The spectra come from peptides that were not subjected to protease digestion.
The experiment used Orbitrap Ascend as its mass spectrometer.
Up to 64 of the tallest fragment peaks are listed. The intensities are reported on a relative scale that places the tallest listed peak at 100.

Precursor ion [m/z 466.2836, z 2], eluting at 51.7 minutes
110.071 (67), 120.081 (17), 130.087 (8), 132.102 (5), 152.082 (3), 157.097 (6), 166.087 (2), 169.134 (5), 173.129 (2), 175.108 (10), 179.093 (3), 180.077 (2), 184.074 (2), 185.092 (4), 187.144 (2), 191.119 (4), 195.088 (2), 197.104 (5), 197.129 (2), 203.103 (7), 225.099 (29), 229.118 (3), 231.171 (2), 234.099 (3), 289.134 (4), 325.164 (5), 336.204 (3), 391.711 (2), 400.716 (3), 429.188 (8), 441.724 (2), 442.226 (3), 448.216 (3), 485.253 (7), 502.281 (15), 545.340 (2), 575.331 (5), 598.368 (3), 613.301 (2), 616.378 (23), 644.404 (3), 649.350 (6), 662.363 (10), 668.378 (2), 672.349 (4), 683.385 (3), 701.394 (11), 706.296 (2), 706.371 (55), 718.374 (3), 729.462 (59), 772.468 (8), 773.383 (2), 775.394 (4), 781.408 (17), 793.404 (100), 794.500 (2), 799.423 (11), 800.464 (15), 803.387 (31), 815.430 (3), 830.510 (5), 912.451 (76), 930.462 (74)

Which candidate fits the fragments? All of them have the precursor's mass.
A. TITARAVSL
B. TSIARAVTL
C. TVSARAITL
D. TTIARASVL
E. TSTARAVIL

Result: D, TTIARASVL. b and y ions matched in the spectrum: 5 for A, 3 for B, 4 for C, 9 for D and 3 for E.

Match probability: 0.99
Fragment ions: 132.102 [y1], 175.108 [a2], 185.092 [b2-H2O], 203.103 [b2], 231.171 [y2], 545.340 [y5], 598.368 [y6-H2O], 616.378 [y6], 683.385 [b7-H2O], 701.394 [b7], 729.462 [y7], 772.468 [a8], 800.464 [b8], 830.510 [y8]